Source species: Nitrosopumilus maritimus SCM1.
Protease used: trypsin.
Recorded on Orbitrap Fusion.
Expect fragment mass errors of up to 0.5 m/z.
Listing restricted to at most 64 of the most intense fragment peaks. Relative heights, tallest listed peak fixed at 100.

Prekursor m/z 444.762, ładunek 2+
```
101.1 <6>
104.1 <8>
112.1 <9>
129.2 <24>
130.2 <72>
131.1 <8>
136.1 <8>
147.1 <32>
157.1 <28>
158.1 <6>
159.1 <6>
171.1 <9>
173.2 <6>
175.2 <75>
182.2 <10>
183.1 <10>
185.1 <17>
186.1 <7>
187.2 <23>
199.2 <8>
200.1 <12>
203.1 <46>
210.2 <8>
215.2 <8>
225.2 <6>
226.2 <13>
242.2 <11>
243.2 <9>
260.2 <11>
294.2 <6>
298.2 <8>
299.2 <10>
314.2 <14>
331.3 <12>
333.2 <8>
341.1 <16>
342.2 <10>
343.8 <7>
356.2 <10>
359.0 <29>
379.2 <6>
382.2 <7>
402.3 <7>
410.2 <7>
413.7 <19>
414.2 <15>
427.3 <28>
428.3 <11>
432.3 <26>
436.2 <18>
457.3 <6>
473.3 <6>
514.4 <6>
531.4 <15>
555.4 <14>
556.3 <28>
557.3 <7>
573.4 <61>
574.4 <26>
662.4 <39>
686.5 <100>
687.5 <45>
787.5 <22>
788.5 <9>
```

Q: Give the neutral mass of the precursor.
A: Taking the proton mass 1.00728 off the m/z and then multiplying by 2 gives 887.509 Da.

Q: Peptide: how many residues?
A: Length: 8 residues.

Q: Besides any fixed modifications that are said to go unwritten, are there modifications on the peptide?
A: Negative.

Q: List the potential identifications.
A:
1. TTIQNAIK - 99%

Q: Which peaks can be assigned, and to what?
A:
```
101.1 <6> [unassigned]
104.1 <8> [unassigned]
112.1 <9> [unassigned]
129.2 <24> [y(1)-H2O]
130.2 <72> [y(1)-NH3]
131.1 <8> [unassigned]
136.1 <8> [unassigned]
147.1 <32> [y(1)]
157.1 <28> [unassigned]
158.1 <6> [unassigned]
159.1 <6> [unassigned]
171.1 <9> [unassigned]
173.2 <6> [unassigned]
175.2 <75> [a(2)]
182.2 <10> [unassigned]
183.1 <10> [unassigned]
185.1 <17> [b(2)-H2O]
186.1 <7> [unassigned]
187.2 <23> [unassigned]
199.2 <8> [unassigned]
200.1 <12> [unassigned]
203.1 <46> [b(2)]
210.2 <8> [unassigned]
215.2 <8> [unassigned]
225.2 <6> [unassigned]
226.2 <13> [unassigned]
242.2 <11> [y(2)-H2O]
243.2 <9> [unassigned]
260.2 <11> [y(2)]
294.2 <6> [unassigned]
298.2 <8> [b(3)-H2O]
299.2 <10> [unassigned]
314.2 <14> [y(3)-NH3]
331.3 <12> [y(3)]
333.2 <8> [unassigned]
341.1 <16> [unassigned]
342.2 <10> [unassigned]
343.8 <7> [y(6)^2]
356.2 <10> [unassigned]
359.0 <29> [unassigned]
379.2 <6> [unassigned]
382.2 <7> [unassigned]
402.3 <7> [unassigned]
410.2 <7> [unassigned]
413.7 <19> [unassigned]
414.2 <15> [unassigned]
427.3 <28> [b(4)-NH3 or y(4)-H2O]
428.3 <11> [unassigned]
432.3 <26> [unassigned]
436.2 <18> [unassigned]
457.3 <6> [unassigned]
473.3 <6> [unassigned]
514.4 <6> [unassigned]
531.4 <15> [unassigned]
555.4 <14> [unassigned]
556.3 <28> [y(5)-NH3]
557.3 <7> [y(5)-NH3 iso1]
573.4 <61> [y(5)]
574.4 <26> [y(5) iso1]
662.4 <39> [unassigned]
686.5 <100> [y(6)]
687.5 <45> [y(6) iso1]
787.5 <22> [y(7)]
788.5 <9> [y(7) iso1]
```

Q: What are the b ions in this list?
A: b2.

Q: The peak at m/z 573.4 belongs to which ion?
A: Peak m/z 573.4 -> y(5): the last 5 residues (QNAIK), charge 1+.